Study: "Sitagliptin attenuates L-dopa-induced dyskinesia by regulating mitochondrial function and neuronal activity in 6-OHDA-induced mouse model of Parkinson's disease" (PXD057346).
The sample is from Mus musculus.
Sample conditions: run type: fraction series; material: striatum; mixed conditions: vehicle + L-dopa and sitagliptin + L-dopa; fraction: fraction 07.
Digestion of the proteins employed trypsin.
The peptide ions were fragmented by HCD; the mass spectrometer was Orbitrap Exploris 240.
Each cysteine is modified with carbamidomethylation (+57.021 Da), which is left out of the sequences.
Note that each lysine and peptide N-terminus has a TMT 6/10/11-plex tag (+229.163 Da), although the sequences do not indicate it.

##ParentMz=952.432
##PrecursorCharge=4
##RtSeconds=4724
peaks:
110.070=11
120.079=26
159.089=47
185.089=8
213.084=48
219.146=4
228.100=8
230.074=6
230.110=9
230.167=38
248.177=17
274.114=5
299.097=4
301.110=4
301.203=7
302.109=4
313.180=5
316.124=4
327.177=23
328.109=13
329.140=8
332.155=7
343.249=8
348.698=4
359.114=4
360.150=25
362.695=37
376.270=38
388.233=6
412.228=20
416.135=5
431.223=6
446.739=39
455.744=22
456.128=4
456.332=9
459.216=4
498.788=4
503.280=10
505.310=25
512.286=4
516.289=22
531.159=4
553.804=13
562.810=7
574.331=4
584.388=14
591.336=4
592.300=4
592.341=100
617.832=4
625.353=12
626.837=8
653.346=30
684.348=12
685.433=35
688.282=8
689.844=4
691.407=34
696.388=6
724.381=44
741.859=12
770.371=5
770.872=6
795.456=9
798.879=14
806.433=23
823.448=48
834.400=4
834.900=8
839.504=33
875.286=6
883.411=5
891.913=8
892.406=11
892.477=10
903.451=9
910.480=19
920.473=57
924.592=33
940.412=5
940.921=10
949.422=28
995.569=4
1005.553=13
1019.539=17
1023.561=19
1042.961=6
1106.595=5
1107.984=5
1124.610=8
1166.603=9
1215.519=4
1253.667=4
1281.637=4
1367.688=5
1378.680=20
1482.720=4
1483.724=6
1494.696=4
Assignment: ASAGHAVSITQDDGGADDWETDPDFVNDVSEK, 0.99
Monoisotopic mass: 3805.7597 Da
Intensity explained: 83%
Observed mass: 3805.699 Da
Order not fixed by the main ion series: A3-G4, W19-D22
Assigned peaks: 110.070 [imm. H] | 120.079 [imm. F] | 159.089 [imm. W] | 185.089 [int(DP-CO)] | 213.084 [int(DP)] | 230.074 [int(ND)] | 230.110 [int(TQ)] | 230.167 [whole tag] | 274.114 [int(DW-CO)] | 301.110 [int(DGGA)] | 301.203 [b1] | 302.109 [int(DW)] | 316.124 [int(WE)] | 327.177 [b5++] | 328.109 [int(DPD)] | 329.140 [int(VND)] | 359.114 [int(QDD)] | 360.150 [int(PDF)] | 362.695 [b6++] | 376.270 [y1] | 388.233 [b2] | 412.228 [b7++] | 416.135 [int(QDDG)] | 446.739 [b8-H2O++] | 455.744 [b8++] | 459.216 [int(PDFV)] | 503.280 [b9-H2O++] | 505.310 [y2] | 512.286 [b9++] | 516.289 [b4] | 553.804 [b10-H2O++] | 562.810 [b10++] | 574.331 [y3-H2O] | 592.341 [y3] | 617.832 [b11-H2O++] | 625.353 [a5] | 626.837 [b11++] | 653.346 [b5] | 684.348 [b12++] | 688.282 [int(PDFVND)] | 689.844 [y10++] | 691.407 [y4] | 696.388 [a6] | 724.381 [b6] | 741.859 [b13++] | 770.371 [b14++] | 770.872 [b14++ M+1] | 795.456 [a7] | 798.879 [b15++] | 806.433 [y5] | 823.448 [b7] | 834.400 [b16++] | 834.900 [b16++ M+1] | 891.913 [b17++] | 892.477 [b8-H2O] | 903.451 [y6-NH3] | 910.480 [b8] | 920.473 [y6] | 940.412 [b18-H2O++] | 940.921 [b18-H2O++ M+1] | 949.422 [b18++] | 995.569 [a9] | 1005.553 [b9-H2O] | 1019.539 [y7] | 1023.561 [b9] | 1106.595 [b10-H2O] | 1124.610 [b10] | 1166.603 [y8] | 1281.637 [y9] | 1367.688 [b12] | 1378.680 [y10] | 1482.720 [b13] | 1483.724 [b13 M+1]